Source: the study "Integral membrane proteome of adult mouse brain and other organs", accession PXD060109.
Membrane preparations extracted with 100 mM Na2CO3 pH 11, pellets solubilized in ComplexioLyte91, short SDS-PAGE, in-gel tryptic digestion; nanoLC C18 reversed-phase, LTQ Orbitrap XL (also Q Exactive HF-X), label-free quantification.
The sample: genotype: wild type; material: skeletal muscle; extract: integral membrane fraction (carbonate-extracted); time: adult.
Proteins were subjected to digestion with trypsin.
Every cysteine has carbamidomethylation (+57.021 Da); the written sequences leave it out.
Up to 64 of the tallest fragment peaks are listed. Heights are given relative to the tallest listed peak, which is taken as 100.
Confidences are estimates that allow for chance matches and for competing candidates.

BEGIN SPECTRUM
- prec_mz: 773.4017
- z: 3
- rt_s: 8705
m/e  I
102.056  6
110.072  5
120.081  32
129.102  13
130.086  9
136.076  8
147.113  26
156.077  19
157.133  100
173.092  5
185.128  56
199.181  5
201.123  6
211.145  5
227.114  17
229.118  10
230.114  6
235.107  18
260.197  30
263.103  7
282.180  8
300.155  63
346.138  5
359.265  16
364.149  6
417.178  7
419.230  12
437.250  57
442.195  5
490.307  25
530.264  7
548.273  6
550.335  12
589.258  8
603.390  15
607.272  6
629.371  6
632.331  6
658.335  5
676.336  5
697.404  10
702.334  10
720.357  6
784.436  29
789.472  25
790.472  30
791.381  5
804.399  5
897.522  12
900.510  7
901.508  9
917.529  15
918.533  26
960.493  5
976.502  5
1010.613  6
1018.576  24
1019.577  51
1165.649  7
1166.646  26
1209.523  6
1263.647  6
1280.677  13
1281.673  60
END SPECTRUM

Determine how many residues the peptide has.
22 residues long.

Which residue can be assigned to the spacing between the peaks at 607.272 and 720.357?
The peaks are 113.085 apart, matching leucine or isoleucine (L/I) with residue mass 113.084.

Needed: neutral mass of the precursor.
Take the m/z, subtract 1.00728, multiply what remains by 3, and you get 2317.183 Da.

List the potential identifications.
#1 ATESAFIASTDDVLISFLPLAH (prob. 99%)

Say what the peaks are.
- 102.056: E immonium
- 110.072: H immonium
- 120.081: F immonium
- 156.077: y1
- 173.092: b2
- 227.114: y2
- 282.180: internal PLA
- 419.230: internal SAFI
- 437.250: y4
- 442.195: b5-H2O
- 550.335: y5
- 589.258: b6-H2O
- 607.272: b6
- 697.404: y6
- 720.357: b7
- 784.436: y7
- 897.522: y8
- 1010.613: y9
- 1209.523: b12

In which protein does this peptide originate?
Long-chain-fatty-acid--CoA ligase 1 (Acsl1, P41216), residues 304 to 325.

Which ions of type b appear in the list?
b2, b6, b7 and b12.

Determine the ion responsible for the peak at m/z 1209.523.
m/z 1209.523, ion b12, the first 12 residues (ATESAFIASTDD), charge 1+.